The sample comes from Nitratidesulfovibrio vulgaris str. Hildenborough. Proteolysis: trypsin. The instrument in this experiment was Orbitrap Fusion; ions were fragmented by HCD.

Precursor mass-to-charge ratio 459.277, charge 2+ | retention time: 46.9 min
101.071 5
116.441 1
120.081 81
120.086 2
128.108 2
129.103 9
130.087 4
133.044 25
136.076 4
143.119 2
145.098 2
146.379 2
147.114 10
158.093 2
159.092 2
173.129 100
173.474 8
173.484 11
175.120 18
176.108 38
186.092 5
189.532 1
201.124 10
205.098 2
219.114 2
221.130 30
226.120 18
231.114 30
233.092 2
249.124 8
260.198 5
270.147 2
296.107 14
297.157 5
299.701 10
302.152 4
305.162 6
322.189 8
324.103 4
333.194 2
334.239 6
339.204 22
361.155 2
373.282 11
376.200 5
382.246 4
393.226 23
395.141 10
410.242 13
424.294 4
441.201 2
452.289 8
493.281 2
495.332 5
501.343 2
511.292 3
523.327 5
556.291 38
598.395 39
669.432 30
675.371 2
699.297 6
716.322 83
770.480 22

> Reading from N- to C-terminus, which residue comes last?
That is lysine (K).

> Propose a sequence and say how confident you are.
FTAPQLIK
P(correct): 99%

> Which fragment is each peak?
101.071 [imm. Q]; 120.081 [imm. F]; 129.103 [y1-H2O]; 130.087 [y1-NH3]; 147.114 [y1]; 221.130 [a2]; 231.114 [b2-H2O]; 249.124 [b2]; 260.198 [y2]; 270.147 [int. TAP]; 297.157 [int. APQ]; 299.701 [y5++]; 302.152 [b3-H2O]; 339.204 [int. PQL]; 373.282 [y3]; 410.242 [int. APQL]; 452.289 [int. PQLI]; 501.343 [y4]; 598.395 [y5]; 669.432 [y6]; 770.480 [y7]